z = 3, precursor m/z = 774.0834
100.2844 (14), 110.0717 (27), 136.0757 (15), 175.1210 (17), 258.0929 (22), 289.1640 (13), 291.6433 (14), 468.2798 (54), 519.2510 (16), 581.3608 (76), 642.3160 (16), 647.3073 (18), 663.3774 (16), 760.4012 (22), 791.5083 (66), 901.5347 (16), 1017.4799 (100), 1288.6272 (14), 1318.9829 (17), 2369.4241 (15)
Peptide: (tmtpro)-YIPLIQGVDPC(cam)LQTENR (confident, 99%)
Chemical formula: C96[13C]7H167N25[15N]2O31S
Calculated mass: 2319.2218 Da
Intensity explained: 74%
Neutral mass: 2319.228 Da
Residues the ladder does not order: P3-L4, I5-D9, P10-C11, T14-E15
Marked peaks: 136.0757 Y immonium; 175.1210 y(1); 258.0929 internal-PC(cam); 289.1640 y(2); 468.2798 b(1); 519.2510 y(4); 581.3608 b(2); 647.3073 y(5); 760.4012 y(6); 791.5083 b(4); 1017.4799 y(8)

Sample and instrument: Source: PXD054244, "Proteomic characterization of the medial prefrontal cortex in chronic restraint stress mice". Sample from Mus musculus. Conditions of this sample: material: medial prefrontal cortex. The digestion used trypsin. Instrument for these spectra: Orbitrap Fusion Lumos.